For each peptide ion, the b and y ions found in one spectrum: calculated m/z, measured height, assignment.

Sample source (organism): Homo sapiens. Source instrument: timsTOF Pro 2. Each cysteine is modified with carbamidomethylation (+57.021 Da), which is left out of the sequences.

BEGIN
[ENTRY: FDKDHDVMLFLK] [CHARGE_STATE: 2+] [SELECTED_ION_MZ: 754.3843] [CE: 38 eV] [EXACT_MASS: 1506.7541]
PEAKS
peak 260.197 / 100 [y2+]
peak 391.198 / 88 [b3+]
peak 407.265 / 42 [y3+]
peak 506.225 / 33 [b4+]
peak 520.349 / 65 [y4+]
peak 643.283 / 81 [b5+]
peak 651.390 / 40 [y5+]
peak 750.458 / 55 [y6+]
peak 758.310 / 65 [b6+]
peak 857.379 / 35 [b7+]
peak 865.485 / 25 [y7+]
peak 988.419 / 66 [b8+]
peak 1002.544 / 37 [y8+]
peak 1101.503 / 48 [b9+]
peak 1117.571 / 54 [y9+]
peak 1248.572 / 20 [b10+]
peak 1361.656 / 72 [b11+]
END

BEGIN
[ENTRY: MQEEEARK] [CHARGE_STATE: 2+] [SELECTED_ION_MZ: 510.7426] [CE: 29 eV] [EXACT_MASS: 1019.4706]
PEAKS
peak 260.106 / 48 [b2+]
peak 374.251 / 100 [y3+]
peak 503.294 / 95 [y4+]
peak 632.336 / 71 [y5+]
peak 761.379 / 99 [y6+]
peak 889.437 / 34 [y7+]
END

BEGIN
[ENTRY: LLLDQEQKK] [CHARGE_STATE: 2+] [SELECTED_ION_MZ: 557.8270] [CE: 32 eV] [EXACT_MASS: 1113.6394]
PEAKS
peak 275.208 / 83 [y2+]
peak 660.367 / 53 [y5+]
peak 712.388 / 57 [b6+]
peak 775.394 / 53 [y6+]
peak 840.446 / 32 [b7+]
peak 888.479 / 100 [y7+]
peak 1001.563 / 47 [y8+]
END

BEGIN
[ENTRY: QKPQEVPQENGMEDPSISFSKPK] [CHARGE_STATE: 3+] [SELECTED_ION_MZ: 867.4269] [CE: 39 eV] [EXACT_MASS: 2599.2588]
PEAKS
peak 495.785 / 69 [y9++]
peak 532.772 / 67 [b9++]
peak 611.315 / 56 [b5+]
peak 618.304 / 45 [b11++]
peak 683.825 / 59 [b12++]
peak 693.393 / 38 [y6+]
peak 710.383 / 29 [b6+]
peak 711.850 / 84 [y13++]
peak 748.346 / 53 [b13++]
peak 768.872 / 16 [y14++]
peak 805.859 / 45 [b14++]
peak 806.477 / 54 [y7+]
peak 833.393 / 42 [y15++]
peak 935.495 / 29 [b8+]
peak 945.949 / 64 [y17++]
peak 990.562 / 33 [y9+]
peak 997.960 / 33 [b18++]
peak 1060.004 / 58 [y19++]
peak 1064.537 / 49 [b9+]
peak 1105.589 / 34 [y10+]
peak 1172.560 / 100 [y21++]
peak 1234.631 / 61 [y11+]
peak 1235.601 / 16 [b11+]
peak 1365.672 / 61 [y12+]
END

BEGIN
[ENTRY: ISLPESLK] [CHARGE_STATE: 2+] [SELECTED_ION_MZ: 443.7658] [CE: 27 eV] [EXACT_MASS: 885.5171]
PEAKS
peak 260.197 / 2 [y2+]
peak 314.207 / 17 [b3+]
peak 347.229 / 37 [y3+]
peak 476.271 / 14 [y4+]
peak 573.324 / 67 [y5+]
peak 627.335 / 27 [b6+]
peak 686.408 / 59 [y6+]
peak 773.440 / 100 [y7+]
END

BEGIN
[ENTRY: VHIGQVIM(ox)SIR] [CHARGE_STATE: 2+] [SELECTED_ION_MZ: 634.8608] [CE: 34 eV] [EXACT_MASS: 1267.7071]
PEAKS
peak 237.135 / 58 [b2+]
peak 350.219 / 100 [b3+]
peak 375.235 / 44 [y3+]
peak 535.299 / 92 [b5+]
peak 634.367 / 33 [b6+]
peak 635.354 / 79 [y5+]
peak 734.423 / 27 [y6+]
peak 862.482 / 56 [y7+]
peak 919.503 / 85 [y8+]
peak 1032.587 / 24 [y9+]
peak 1094.603 / 75 [b10+]
END

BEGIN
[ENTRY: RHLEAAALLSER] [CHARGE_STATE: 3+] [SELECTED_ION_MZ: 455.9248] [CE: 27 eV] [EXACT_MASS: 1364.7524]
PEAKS
peak 268.651 / 73 [b4++]
peak 294.167 / 65 [b2+]
peak 304.162 / 70 [y2+]
peak 304.169 / 67 [b5++]
peak 339.688 / 35 [b6++]
peak 375.206 / 61 [b7++]
peak 391.194 / 83 [y3+]
peak 407.251 / 31 [b3+]
peak 504.278 / 100 [y4+]
peak 536.294 / 47 [b4+]
peak 607.331 / 65 [b5+]
peak 617.362 / 61 [y5+]
peak 678.368 / 56 [b6+]
peak 688.399 / 65 [y6+]
peak 749.405 / 52 [b7+]
peak 759.436 / 39 [y7+]
peak 830.473 / 33 [y8+]
peak 862.489 / 28 [b8+]
peak 959.516 / 25 [y9+]
END

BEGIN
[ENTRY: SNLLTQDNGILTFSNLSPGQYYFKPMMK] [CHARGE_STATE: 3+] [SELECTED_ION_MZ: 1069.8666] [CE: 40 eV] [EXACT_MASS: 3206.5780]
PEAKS
peak 428.250 / 79 [b4+]
peak 529.298 / 84 [b5+]
peak 657.357 / 62 [b6+]
peak 738.854 / 84 [y12++]
peak 886.427 / 72 [b8+]
peak 944.473 / 78 [y7+]
peak 1019.992 / 100 [y17++]
peak 1340.151 / 88 [y23++]
peak 1390.675 / 51 [y24++]
peak 1447.217 / 77 [y25++]
END

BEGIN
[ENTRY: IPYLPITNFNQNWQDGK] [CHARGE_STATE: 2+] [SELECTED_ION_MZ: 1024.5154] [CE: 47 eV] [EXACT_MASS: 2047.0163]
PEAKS
peak 204.134 / 26 [y2+]
peak 319.161 / 70 [y3+]
peak 374.207 / 53 [b3+]
peak 447.220 / 43 [y4+]
peak 487.292 / 100 [b4+]
peak 633.299 / 77 [y5+]
peak 697.428 / 51 [b6+]
peak 747.342 / 38 [y6+]
peak 798.476 / 25 [b7+]
peak 875.401 / 13 [y7+]
peak 989.444 / 40 [y8+]
peak 1136.512 / 12 [y9+]
peak 1250.555 / 28 [y10+]
peak 1301.689 / 35 [b11+]
peak 1351.603 / 38 [y11+]
peak 1464.687 / 42 [y12+]
peak 1561.739 / 56 [y13+]
peak 1674.823 / 49 [y14+]
END

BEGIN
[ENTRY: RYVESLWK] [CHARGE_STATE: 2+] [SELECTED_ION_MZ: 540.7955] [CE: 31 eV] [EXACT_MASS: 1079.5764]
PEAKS
peak 533.308 / 41 [y4+]
peak 548.283 / 82 [b4+]
peak 635.315 / 61 [b5+]
peak 748.399 / 100 [b6+]
peak 924.483 / 28 [y7+]
peak 934.478 / 64 [b7+]
END

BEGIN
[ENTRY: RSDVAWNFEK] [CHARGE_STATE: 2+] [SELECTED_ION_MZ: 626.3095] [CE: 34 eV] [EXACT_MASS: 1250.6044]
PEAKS
peak 276.155 / 80 [y2+]
peak 359.167 / 100 [b3+]
peak 423.224 / 76 [y3+]
peak 529.273 / 64 [b5+]
peak 537.267 / 59 [y4+]
peak 715.352 / 28 [b6+]
peak 723.346 / 34 [y5+]
peak 829.395 / 79 [b7+]
peak 976.464 / 68 [b8+]
peak 1105.506 / 68 [b9+]
END

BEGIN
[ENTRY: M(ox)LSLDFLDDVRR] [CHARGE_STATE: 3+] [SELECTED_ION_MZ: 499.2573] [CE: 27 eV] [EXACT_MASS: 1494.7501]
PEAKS
peak 261.127 / 43 [b2+]
peak 273.161 / 58 [y4++]
peak 387.217 / 63 [y6++]
peak 460.751 / 19 [y7++]
peak 461.243 / 61 [b4+]
peak 518.265 / 44 [y8++]
peak 545.315 / 37 [y4+]
peak 574.807 / 44 [y9++]
peak 618.323 / 86 [y10++]
peak 660.342 / 51 [y5+]
peak 661.326 / 30 [b11++]
peak 674.865 / 100 [y11++]
peak 723.338 / 16 [b6+]
peak 773.426 / 53 [y6+]
END

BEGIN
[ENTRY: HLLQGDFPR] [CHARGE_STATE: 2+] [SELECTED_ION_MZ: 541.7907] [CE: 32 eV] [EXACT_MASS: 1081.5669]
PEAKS
peak 251.150 / 60 [b2+]
peak 364.234 / 43 [b3+]
peak 419.240 / 50 [y3+]
peak 591.289 / 27 [y5+]
peak 664.341 / 28 [b6+]
peak 719.347 / 80 [y6+]
peak 832.431 / 100 [y7+]
peak 945.515 / 38 [y8+]
END